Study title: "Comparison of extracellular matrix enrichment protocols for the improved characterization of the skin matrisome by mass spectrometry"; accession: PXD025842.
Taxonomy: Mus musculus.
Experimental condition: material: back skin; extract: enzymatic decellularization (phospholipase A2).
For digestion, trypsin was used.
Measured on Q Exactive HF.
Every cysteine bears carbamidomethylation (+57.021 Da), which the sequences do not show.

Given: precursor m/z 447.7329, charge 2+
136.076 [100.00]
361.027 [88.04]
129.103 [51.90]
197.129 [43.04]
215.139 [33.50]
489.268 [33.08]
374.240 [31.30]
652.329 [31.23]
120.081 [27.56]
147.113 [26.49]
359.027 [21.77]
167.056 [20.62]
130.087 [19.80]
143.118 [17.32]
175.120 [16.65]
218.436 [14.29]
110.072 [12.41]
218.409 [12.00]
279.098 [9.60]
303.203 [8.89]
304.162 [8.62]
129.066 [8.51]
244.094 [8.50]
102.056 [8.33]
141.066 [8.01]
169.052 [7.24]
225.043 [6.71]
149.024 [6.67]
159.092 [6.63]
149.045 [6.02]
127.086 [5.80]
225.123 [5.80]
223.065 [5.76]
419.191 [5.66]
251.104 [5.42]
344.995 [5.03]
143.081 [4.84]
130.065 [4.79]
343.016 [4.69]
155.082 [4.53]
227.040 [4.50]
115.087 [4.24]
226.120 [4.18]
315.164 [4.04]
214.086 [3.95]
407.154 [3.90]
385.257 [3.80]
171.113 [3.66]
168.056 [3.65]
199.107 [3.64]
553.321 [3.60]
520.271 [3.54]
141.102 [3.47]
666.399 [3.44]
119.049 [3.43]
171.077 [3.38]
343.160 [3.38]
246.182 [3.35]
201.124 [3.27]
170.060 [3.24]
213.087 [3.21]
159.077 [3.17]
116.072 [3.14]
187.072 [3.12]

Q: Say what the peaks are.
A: y1 at 147.113 | y2 at 246.182 | y3 at 303.203 | y4 at 374.240 | y5 at 489.268 | y6 at 652.329 | y1-H2O at 129.103 | y1-NH3 at 130.087 | b2-H2O at 225.123 | a1 at 102.056 | a2 at 215.139 | internal-DAG at 244.094 | internal-DAGV at 343.160 | internal-YDAG at 407.154 | imm. Y at 136.076

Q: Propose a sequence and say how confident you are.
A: ELYDAGVK (0.99)

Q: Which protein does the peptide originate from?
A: Annexin A2 (Anxa2, P07356), residues 197 to 204.